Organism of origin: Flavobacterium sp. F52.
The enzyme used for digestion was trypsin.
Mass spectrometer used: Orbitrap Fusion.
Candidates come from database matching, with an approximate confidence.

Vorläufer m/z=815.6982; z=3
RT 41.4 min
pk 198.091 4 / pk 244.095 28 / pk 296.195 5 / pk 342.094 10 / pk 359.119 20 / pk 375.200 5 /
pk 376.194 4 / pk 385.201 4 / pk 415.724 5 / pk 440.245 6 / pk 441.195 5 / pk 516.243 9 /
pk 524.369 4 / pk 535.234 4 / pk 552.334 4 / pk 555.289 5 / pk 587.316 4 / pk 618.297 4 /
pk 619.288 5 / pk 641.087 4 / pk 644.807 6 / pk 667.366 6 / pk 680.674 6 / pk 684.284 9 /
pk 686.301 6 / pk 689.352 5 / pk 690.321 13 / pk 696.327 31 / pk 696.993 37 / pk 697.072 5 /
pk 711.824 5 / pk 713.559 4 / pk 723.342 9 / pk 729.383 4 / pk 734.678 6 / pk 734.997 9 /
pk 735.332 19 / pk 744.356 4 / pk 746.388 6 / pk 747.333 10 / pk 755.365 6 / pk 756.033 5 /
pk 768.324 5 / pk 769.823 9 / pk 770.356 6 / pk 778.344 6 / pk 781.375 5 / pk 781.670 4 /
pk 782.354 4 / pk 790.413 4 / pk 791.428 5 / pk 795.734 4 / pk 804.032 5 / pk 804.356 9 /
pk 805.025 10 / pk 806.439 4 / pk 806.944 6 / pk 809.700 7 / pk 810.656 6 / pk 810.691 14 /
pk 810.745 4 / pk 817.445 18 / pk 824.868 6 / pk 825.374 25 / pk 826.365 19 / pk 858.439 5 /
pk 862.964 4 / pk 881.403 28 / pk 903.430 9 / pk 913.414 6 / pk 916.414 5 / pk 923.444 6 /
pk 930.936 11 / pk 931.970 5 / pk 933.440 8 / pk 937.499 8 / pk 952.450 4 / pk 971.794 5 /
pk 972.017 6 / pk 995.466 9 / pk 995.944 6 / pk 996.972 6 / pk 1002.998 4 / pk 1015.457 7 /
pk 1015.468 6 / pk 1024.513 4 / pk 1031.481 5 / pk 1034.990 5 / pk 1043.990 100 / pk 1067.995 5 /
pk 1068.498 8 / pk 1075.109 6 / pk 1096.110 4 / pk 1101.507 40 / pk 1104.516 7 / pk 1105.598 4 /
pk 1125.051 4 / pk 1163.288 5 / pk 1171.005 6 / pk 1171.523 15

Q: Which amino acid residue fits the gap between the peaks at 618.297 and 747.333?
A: Gap 129.036: glutamate (E), residue mass 129.043.

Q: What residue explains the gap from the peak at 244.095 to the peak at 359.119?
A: Delta = 115.024; match: aspartate (D) (residue mass 115.027).

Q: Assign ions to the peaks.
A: 1043.990 -> y18^2+, 1101.507 -> y19^2+, 696.327 -> y18^3+, 881.403 -> y15^2+, 244.095 -> b2, 359.119 -> b3, 930.936 -> y16^2+, 747.333 -> y6, 342.094 -> b3-NH3, 684.284 -> b6, 995.466 -> y17^2+, 516.243 -> y9^2+, 903.430 -> y8, 809.700 -> parent-H2O^3+, 824.868 -> y14^2+, 667.366 -> int(PEVILD), 441.195 -> int(DPEV), 1034.990 -> y18-H2O^2+, 768.324 -> y13^2+, 1031.481 -> y9, 618.297 -> y5, 552.334 -> int(PEVIL)

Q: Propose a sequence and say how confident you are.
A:
1. NEDPEVILDEMEQGVEGHNYK, 0.99